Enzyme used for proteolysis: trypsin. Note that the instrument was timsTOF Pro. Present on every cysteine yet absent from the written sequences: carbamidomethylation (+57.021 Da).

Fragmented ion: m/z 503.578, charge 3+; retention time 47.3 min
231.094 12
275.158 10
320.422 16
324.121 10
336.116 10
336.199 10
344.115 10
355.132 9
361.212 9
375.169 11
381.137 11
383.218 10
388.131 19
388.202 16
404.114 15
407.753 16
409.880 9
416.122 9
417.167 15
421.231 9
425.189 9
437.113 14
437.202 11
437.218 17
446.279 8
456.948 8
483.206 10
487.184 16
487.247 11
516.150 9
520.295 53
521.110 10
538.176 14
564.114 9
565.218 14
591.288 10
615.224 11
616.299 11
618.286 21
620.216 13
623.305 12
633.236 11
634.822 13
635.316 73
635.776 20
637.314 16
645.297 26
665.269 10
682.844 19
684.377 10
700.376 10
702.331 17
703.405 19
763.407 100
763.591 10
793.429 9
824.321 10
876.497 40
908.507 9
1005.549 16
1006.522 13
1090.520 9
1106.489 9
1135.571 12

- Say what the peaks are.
  520.30 is y4; 635.32 is y5; 763.41 is y6; 876.50 is y7; 1005.55 is y8; 682.84 is y11^2; 633.24 is b6; 618.29 is y5-17; 623.31 is y10-18^2; 615.22 is b6-18; 375.17 is int(KDM)

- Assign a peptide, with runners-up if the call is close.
    SGTEEELKDMITR (prob. 0.99)

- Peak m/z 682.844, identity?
  The signal at m/z 682.844 corresponds to y11^2, namely the last 11 residues (TEEELKDMITR), charge 2+.